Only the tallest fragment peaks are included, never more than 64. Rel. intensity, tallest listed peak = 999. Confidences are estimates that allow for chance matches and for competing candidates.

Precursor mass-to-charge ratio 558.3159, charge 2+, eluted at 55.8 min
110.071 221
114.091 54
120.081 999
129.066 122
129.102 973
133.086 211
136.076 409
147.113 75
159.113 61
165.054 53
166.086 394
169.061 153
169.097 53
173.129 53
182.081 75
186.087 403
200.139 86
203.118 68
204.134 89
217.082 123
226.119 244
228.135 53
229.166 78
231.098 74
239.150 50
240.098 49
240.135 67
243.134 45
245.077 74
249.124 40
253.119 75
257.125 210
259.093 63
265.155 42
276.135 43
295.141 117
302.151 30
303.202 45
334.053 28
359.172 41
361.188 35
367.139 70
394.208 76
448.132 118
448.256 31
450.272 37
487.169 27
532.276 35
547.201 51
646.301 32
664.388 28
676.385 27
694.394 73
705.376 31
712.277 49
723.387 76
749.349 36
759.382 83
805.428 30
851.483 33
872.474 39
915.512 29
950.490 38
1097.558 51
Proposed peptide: KQFFTAKVF
Reliability: strong
Mods: none | Monoisotopic mass: 1114.6175 Da | Mass error: -0.2 ppm | Explained intensity: 26% | Bond coverage: 3 of 8 | Taxon: Homo sapiens | Measured neutral mass: 1114.617 Da
Matched peaks:
110.071 221 unknown
114.091 54 unknown
120.081 999 imm F
129.066 122 unknown
129.102 973 unknown
133.086 211 unknown
136.076 409 unknown
147.113 75 unknown
159.113 61 unknown
165.054 53 unknown
166.086 394 y1
169.061 153 unknown
169.097 53 unknown
173.129 53 unknown
182.081 75 unknown
186.087 403 unknown
200.139 86 unknown
203.118 68 unknown
204.134 89 unknown
217.082 123 unknown
226.119 244 unknown
228.135 53 unknown
229.166 78 a2
231.098 74 unknown
239.150 50 b2-H2O
240.098 49 unknown
240.135 67 b2-NH3
243.134 45 unknown
245.077 74 unknown
249.124 40 unknown
253.119 75 unknown
257.125 210 unknown
259.093 63 unknown
265.155 42 y2
276.135 43 unknown
295.141 117 unknown
302.151 30 unknown
303.202 45 unknown
334.053 28 unknown
359.172 41 unknown
361.188 35 unknown
367.139 70 unknown
394.208 76 unknown
448.132 118 unknown
448.256 31 FTAK internal
450.272 37 unknown
487.169 27 unknown
532.276 35 unknown
547.201 51 unknown
646.301 32 unknown
664.388 28 unknown
676.385 27 unknown
694.394 73 y6-H2O
705.376 31 b6-H2O
712.277 49 unknown
723.387 76 b6
749.349 36 unknown
759.382 83 unknown
805.428 30 unknown
851.483 33 b7
872.474 39 unknown
915.512 29 unknown
950.490 38 unknown
1097.558 51 unknown

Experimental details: Taxon: Homo sapiens. Recorded for this sample: material: lung tumor tissue; clinical group: non-small cell lung carcinoma; extract: MHC class I immunoprecipitation (W6/32), eluted peptides. Enzyme: none (no digestion step). The data come from orbitrap.